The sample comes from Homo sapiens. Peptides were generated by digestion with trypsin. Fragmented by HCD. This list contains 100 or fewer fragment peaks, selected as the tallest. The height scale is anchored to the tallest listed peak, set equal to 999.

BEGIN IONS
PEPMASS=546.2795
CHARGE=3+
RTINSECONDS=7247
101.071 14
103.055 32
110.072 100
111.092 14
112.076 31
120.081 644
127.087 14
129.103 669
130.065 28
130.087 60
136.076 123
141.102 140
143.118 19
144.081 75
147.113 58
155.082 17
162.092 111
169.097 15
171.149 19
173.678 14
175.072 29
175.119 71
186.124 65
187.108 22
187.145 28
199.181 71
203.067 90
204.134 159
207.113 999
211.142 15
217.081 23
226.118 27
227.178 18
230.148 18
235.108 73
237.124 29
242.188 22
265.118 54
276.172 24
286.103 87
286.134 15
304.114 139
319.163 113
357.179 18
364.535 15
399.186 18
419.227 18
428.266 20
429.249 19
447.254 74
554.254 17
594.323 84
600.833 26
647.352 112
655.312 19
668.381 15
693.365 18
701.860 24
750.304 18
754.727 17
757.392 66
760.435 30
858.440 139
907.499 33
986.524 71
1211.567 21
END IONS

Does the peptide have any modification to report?
No reportable modification.

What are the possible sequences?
{"SFSDTLKTYFKDGK": "99%"}

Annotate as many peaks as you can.
120.08: immonium F, 129.10: y1-H2O, 130.09: y1-NH3, 136.08: immonium Y, 147.11: y1, 175.07: internal SD-CO, 186.12: y2-H2O, 187.11: y2-NH3, 203.07: internal SD, 204.13: y2, 207.11: a2, 217.08: internal DT, 230.15: internal KT, 235.11: b2, 237.12: internal TY-CO, 242.19: internal LK, 265.12: internal TY, 276.17: internal FK, 286.10: internal SDT-H2O, 304.11: internal SDT, 319.16: y3, 429.25: y4-H2O, 447.25: y4, 594.32: y5, 600.83: y10++, 701.86: y12++, 757.39: y6, 858.44: y7, 986.52: y8

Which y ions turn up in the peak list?
y1, y2, y3, y4, y5, y6, y7, y8, y10 and y12.

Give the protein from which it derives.
Programmed cell death protein 10 (PDCD10, Q9BUL8), residues 173 to 186.